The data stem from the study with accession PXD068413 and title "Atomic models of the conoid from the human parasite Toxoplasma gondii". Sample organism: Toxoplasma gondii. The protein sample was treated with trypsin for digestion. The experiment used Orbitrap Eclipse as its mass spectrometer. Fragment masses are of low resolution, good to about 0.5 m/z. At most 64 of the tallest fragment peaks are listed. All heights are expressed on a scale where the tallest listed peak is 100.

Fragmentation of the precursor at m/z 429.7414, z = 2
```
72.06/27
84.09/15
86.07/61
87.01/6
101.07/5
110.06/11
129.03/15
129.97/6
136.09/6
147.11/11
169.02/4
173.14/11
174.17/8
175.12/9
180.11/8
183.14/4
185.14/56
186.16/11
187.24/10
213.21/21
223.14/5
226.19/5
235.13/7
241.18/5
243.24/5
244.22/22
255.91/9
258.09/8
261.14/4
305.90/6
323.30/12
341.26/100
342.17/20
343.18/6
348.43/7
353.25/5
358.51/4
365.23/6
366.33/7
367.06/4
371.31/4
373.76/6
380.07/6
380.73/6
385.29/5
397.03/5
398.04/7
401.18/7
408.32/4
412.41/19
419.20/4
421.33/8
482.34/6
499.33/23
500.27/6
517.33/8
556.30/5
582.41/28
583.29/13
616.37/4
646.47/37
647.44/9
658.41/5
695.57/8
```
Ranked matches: {"VIM(+15.99)SAPPK": "firm"}
Modifications: oxidation on M3; Elemental formula: C38H67N9O11S; Calculated mass: 857.4681 Da; Error: +0.2 ppm; Explained intensity: 49%; Bond coverage: 6 of 7; Protein's organism: Toxoplasma gondii; Observed mass: 857.468 Da
Assignments: y1 +K 147.11, y2 +P 244.22, y3 +P 341.26, y4 +A 412.41, y5 +S 499.33, y6 +M(+15.99) 646.47, b2 +VI 213.21, y2-18 226.19, y3-18 323.30, y5-17 482.34, a2 185.14, imm(L/I) 86.07, y6 iso1 647.44